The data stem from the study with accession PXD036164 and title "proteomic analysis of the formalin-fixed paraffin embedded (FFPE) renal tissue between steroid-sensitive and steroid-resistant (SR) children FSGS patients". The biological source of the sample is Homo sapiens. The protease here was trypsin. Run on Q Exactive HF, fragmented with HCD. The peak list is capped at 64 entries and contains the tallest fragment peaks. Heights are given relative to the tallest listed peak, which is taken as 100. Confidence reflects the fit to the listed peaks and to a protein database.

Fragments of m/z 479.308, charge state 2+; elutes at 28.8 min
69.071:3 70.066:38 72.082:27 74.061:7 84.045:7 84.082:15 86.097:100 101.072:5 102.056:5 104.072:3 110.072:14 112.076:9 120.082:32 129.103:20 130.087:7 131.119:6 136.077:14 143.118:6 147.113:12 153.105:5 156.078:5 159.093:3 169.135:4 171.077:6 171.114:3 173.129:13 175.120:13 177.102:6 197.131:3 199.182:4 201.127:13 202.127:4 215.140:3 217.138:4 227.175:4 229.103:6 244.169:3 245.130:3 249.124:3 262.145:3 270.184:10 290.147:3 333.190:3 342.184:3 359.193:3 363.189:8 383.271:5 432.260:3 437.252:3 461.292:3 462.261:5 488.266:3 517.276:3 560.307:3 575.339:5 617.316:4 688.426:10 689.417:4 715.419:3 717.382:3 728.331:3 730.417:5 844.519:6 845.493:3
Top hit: IK(fo)LLVSEK (0.80) or (fo)-IKLLVSEK (0.05)
Fragment matches, taking the likeliest candidate:
ion	m/z
immonium L/I	86.097
immonium V	72.082
y1-H2O	129.103
immonium K-NH3	84.082
y1	147.113
b2	270.184
y6	688.426
y3	363.189
immonium E-H2O	84.045
y1-NH3	130.087
y7	844.519
y5	575.339
y4	462.261
immonium E	102.056
b3	383.271